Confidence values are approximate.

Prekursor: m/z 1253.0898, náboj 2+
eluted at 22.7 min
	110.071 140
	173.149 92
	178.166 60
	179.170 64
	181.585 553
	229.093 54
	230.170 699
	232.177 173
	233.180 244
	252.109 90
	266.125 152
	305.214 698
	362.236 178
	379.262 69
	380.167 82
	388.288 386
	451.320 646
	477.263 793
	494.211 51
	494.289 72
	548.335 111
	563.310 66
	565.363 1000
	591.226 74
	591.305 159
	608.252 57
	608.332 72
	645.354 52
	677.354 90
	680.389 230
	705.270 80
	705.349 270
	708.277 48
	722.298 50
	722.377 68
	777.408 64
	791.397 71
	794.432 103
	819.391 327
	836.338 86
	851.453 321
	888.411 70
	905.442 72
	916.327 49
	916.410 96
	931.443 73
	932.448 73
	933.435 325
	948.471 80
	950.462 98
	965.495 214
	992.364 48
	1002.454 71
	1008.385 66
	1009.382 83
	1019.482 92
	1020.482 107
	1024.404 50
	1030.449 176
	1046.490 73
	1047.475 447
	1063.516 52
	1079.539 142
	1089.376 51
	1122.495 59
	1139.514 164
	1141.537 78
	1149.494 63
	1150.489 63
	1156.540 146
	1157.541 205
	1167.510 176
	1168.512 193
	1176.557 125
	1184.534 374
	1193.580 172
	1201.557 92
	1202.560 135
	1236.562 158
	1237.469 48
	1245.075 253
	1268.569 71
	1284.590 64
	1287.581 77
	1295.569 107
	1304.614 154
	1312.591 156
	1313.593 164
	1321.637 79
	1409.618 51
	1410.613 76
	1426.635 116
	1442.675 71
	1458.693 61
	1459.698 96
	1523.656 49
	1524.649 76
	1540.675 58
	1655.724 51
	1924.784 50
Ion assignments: 451.320: y(1) +K[TMTpro], 565.363: y(2) +N, 680.389: y(3) +D, 794.432: y(4) +N, 851.453: y(5) +G, 965.495: y(6) +N, 1079.539: y(7) +N, 1193.580: y(8) +N, 1321.637: y(9) +Q, 1458.693: y(10) +H, 362.236: b(1) +[TMTpro]-G, 477.263: b(2) +D, 591.305: b(3) +N, 705.349: b(4) +N, 819.391: b(5) +N, 933.435: b(6) +N, 1047.475: b(7) +N, 1184.534: b(8) +H, 1312.591: b(9) +Q, 1426.635: b(10) +N, 1540.675: b(11) +N, 548.335: y(2)-NH3, 777.408: y(4)-NH3, 948.471: y(6)-NH3, 1176.557: y(8)-NH3, 1304.614: y(9)-NH3, 916.410: b(6)-NH3, 1030.449: b(7)-NH3, 1167.510: b(8)-NH3, 1295.569: b(9)-NH3, 1409.618: b(10)-NH3, 1523.656: b(11)-NH3, 563.310: a(3), 677.354: a(4), 791.397: a(5), 905.442: a(6), 1019.482: a(7), 1156.540: a(8), 229.093: int. NN, 252.109: int. NH, 266.125: int. HQ, 380.167: int. NHQ, 494.211: int. NNHQ, 110.071: imm(H), 305.214: tag ion, 1020.482: a(7) isotope, 1157.541: a(8) isotope, 1168.512: b(8)-NH3 isotope, 1313.593: b(9) isotope, 1410.613: b(10)-NH3 isotope, 1459.698: y(10) isotope, 1524.649: b(11)-NH3 isotope
Assignment: [TMTpro]-GDNNNNNHQNNNGNDNK[TMTpro] (confident)
Mods: a TMTpro tag on the N-terminus and a TMTpro tag on K17 | Theoretical neutral mass: 2504.1634 Da | Precursor error: +0.7 ppm | Matched intensity: 65% | Cleavages seen: 16 of 16 | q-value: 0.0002 | Species: Plasmodium falciparum | Observed mass: 2504.165 Da

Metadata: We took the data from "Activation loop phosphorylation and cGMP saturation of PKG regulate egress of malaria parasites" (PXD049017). In terms of species, the sample is from Plasmodium falciparum 3D7. Sample conditions: strain: 3D7; material: schizonts; treatment: compound 2 for 2 h then washout for 15 min; extract: phosphopeptides (SMOAC TiO2 and Fe-NTA), high pH reversed-phase fraction; tmt mix: PKG-GFP control, pkg T695A and pkg T695E lines (rapamycin treated), 3 biological x 2 technical replicates; fraction: 4. Digest: trypsin. Acquisition: HCD on Orbitrap Eclipse.